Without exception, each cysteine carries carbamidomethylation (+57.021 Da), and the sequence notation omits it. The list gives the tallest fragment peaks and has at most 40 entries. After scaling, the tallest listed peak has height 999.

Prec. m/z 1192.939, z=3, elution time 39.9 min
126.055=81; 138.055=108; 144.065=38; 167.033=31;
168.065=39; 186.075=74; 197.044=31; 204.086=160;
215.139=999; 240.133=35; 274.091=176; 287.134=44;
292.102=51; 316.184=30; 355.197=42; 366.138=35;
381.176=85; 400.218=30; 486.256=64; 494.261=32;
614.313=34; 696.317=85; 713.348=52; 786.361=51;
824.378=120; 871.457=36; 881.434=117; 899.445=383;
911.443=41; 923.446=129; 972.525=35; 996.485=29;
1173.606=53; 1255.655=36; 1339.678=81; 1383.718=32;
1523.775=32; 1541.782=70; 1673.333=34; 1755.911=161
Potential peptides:
1. EGVQKEDIPPADLSDQVPDTESETRILLQGTPV (possible)
Assignments: y2 at 215.139; internal QGT at 287.134; y3 at 316.184; y4-H2O at 355.197; internal PPAD at 381.176; internal LQGT at 400.218; internal KEDI at 486.256; internal PPADL at 494.261; b7 at 786.361; b8-H2O at 881.434; b8 at 899.445; b17^2 at 911.443; y25^2 at 1339.678; y16 at 1755.911

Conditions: Biological source: Homo sapiens. The sample: material: urine; clinical group: healthy; extract: endogenous peptide fraction (ultrafiltrate); fraction: fraction 6; method: LC-MS/MS, Q Exactive. Precursor fragmentation: HCD.